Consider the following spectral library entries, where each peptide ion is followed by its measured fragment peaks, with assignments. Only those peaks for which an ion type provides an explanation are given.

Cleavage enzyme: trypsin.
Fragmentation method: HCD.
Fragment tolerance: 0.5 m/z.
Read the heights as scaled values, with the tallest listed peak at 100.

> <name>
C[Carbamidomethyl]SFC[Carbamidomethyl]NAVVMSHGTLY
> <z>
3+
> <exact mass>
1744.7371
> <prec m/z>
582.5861
M/Z	RA %	Ion
136.12	100	Y immonium
182.15	87	y1
395.18	47	b3
377.17	42	b3-H2O
907.54	36	y8
723.31	33	b6-NH3
669.27	31	b5
248.12	30	b2
740.38	24	b6
590.38	23	y5
230.11	22	b2-H2O
677.39	22	y6
726.45	21	b13++
295.22	19	y2
220.14	18	a2
808.53	18	y7
908.54	16	y8 isotope
Posterior probability: 99%

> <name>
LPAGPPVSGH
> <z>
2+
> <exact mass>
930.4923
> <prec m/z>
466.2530
M/Z	RA %	Ion
183.13	100	a2
156.16	86	y1
496.30	74	y5
110.07	63	H immonium
213.03	60	y2
300.16	55	y3
721.43	54	y8
650.48	51	y7
593.36	49	y6
Posterior probability: 99%